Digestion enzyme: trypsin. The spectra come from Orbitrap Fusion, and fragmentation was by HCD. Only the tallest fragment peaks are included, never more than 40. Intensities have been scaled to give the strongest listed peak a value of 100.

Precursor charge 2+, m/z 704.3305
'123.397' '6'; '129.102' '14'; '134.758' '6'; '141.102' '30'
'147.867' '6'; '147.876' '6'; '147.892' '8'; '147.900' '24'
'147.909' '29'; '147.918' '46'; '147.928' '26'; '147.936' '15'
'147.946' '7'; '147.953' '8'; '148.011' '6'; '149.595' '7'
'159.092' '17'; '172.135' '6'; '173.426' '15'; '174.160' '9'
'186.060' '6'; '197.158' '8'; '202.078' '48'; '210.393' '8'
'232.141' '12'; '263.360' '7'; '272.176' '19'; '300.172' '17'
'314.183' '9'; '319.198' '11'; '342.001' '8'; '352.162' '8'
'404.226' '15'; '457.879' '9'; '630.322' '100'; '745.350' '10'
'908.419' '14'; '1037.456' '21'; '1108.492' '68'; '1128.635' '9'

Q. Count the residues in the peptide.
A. Residue count: 12.

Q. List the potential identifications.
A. IWAEYDPEATGR 99%

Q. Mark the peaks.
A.
  159.092 W immonium
  232.141 y_2
  272.176 a_2
  300.172 b_2
  404.226 y_4
  630.322 y_6
  745.350 y_7
  908.419 y_8
  1037.456 y_9
  1108.492 y_10

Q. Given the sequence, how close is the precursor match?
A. From the calculated m/z, 704.3306, an error of -0.1 ppm follows.

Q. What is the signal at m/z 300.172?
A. Identity of m/z 300.172: b_2 - the first 2 residues (IW), charge 1+.

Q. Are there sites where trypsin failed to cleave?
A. Missed sites: 0.

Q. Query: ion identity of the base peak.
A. The signal at m/z 630.322 corresponds to y_6, namely the last 6 residues (PEATGR), charge 1+.